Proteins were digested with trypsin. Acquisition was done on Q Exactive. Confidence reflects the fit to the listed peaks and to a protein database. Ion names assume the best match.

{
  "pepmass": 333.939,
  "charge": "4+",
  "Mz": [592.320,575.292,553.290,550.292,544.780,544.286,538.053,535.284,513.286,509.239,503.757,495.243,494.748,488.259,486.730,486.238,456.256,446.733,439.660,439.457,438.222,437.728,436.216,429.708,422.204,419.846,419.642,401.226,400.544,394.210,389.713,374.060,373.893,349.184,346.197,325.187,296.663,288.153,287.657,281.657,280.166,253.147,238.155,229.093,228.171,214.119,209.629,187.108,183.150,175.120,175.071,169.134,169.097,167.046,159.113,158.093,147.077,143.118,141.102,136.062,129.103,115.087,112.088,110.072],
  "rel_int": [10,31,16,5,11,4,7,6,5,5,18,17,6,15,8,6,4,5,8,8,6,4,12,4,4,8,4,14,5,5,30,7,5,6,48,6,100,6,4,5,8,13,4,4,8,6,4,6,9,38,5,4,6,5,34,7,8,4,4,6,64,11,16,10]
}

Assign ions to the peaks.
{"y1": 175.120, "y3^2": 209.629, "y4^2": 253.147, "y4^3": 169.097, "y5": 592.320, "y5^2": 296.663, "y6^2": 346.197, "y7^2": 389.713, "y8^2": 446.733, "y9^2": 503.757, "y10^2": 553.290, "b2": 228.171, "y1-NH3": 158.093, "y3-NH3": 401.226, "y4-NH3": 488.259, "y5-NH3": 575.292, "y5-H2O^2": 287.657, "y5-NH3^2": 288.153, "y8-H2O^2": 437.728, "y8-NH3^2": 438.222, "y9-H2O^2": 494.748, "y9-NH3^2": 495.243, "y10-H2O^2": 544.286, "y10-NH3^2": 544.780, "SS-CO internal": 147.077, "SV-CO internal": 159.113, "SS internal": 175.071, "SV internal": 187.108, "VN internal": 214.119, "NN internal": 229.093, "KVNN internal": 456.256, "imm(R-NH3)": 112.088}

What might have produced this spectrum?
VKVNNSVSSSRR, very strong, 99%

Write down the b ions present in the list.
b2.

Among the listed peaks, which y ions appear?
y1, y3, y4, y5, y6, y7, y8, y9 and y10.

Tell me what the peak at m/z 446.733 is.
m/z 446.733 is identified as y8^2, representing the last 8 residues (NSVSSSRR), charge 2+.

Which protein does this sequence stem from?
Ribosomal protein L26 (NCU03565, Q1K4V7), residues 2 to 13.